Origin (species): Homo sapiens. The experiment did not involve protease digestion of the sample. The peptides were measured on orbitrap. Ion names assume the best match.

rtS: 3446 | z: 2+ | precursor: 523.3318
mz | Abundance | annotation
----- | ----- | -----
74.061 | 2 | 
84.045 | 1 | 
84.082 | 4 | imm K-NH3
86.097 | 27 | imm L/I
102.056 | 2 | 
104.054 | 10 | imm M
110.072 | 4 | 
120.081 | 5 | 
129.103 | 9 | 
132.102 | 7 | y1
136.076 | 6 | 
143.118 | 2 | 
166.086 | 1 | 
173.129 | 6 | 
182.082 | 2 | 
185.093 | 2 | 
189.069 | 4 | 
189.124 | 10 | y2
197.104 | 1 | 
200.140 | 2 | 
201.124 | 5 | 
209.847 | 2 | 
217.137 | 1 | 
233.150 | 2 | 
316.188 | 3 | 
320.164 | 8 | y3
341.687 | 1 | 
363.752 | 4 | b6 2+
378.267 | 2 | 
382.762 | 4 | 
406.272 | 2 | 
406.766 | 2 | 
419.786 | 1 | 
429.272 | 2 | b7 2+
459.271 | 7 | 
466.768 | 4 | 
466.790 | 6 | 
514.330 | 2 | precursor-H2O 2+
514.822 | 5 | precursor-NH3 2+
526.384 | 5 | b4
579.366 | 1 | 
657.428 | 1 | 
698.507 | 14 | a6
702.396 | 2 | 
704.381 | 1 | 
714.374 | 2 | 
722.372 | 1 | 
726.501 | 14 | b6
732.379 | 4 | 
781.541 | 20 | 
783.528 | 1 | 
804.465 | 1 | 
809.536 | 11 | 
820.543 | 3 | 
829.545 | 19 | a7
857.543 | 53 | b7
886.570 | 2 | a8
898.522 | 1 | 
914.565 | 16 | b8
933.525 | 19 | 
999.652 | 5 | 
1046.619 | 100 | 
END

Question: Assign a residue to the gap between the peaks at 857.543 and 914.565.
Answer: A residue mass of 57.021, that of glycine (G), matches the observed gap of 57.022.

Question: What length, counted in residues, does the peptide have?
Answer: The peptide has 9 residues.

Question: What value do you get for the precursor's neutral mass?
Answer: By the relation M = (m/z − 1.00728) × 2, M is 1044.649 Da.

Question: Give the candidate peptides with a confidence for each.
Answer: KRLKSIMGL
How sure: 99%